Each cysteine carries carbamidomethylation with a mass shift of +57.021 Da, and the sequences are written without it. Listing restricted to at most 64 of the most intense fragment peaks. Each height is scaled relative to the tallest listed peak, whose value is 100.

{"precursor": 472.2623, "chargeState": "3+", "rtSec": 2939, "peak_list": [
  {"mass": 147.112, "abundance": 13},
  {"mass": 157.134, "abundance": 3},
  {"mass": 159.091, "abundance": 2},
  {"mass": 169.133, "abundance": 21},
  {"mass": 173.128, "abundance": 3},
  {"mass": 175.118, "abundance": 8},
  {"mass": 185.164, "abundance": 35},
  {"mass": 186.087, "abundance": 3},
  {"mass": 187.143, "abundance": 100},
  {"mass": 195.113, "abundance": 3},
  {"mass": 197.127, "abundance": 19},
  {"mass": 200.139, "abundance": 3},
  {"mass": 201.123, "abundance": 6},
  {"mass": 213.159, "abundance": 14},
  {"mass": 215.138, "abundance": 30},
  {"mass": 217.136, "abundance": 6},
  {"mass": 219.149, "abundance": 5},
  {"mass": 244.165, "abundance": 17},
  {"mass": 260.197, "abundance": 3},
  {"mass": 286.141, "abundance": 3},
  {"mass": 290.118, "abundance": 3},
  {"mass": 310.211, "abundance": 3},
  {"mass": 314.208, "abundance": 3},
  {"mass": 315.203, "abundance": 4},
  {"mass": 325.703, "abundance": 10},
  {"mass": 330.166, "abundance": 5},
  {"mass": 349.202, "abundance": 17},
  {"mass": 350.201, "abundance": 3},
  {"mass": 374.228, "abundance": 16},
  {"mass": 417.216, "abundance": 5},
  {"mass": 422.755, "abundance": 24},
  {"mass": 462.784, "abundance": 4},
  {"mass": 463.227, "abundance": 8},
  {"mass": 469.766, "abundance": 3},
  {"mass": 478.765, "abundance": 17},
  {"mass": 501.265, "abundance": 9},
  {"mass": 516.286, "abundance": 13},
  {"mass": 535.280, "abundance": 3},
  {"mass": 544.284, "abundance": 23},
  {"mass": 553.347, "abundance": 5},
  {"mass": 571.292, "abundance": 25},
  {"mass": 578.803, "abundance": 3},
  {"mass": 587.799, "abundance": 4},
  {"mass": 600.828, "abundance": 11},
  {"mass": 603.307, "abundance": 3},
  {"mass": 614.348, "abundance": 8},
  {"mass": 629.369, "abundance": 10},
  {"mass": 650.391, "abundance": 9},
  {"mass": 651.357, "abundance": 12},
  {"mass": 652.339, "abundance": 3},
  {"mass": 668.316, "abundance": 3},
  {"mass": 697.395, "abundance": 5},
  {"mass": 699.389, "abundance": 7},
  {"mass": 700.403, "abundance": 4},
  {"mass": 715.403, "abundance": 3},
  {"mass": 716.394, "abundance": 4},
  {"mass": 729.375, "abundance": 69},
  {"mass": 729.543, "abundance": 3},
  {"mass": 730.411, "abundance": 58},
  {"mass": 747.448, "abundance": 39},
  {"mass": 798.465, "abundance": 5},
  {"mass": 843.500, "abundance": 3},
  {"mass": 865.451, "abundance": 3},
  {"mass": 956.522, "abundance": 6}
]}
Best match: ITIMGTVKPNANR
Posterior probability: 99%
Mods: none; Formula: C60H107N19O18S; Precursor error: -7.9 ppm; Intensity explained: 43%; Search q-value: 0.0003; Protein match: Galectin (Lgals3, A0A8C2MX39); Termini: one end was not made by the enzyme
Fragment assignments:
mz,ion
173.128,int. TV-CO
175.118,y1
186.087,int. NA
187.143,a2
197.127,b2-H2O
201.123,int. TV
215.138,b2
290.118,int. MGT
310.211,b3-H2O
350.201,y6^2+
422.755,b8^2+
469.766,y9-H2O^2+
478.765,y9^2+
516.286,b5
535.280,y10-H2O^2+
544.284,y10^2+
571.292,y5
600.828,y11^2+
651.357,y12^2+
699.389,y6
716.394,b7
798.465,y7
956.522,y9

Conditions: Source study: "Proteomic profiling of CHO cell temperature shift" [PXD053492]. The sample originates from Cricetulus griseus. Cells were lysed in RIPA buffer with sonication, then digested with trypsin by semi-automated SP3. Peptides were separated by nano C18 reversed-phase LC with a 150 min gradient and analysed by Orbitrap DDA (top 20 HCD) in positive mode. Peptides were generated by digestion with trypsin. The measurements used Orbitrap Eclipse as the mass spectrometer and HCD for fragmentation.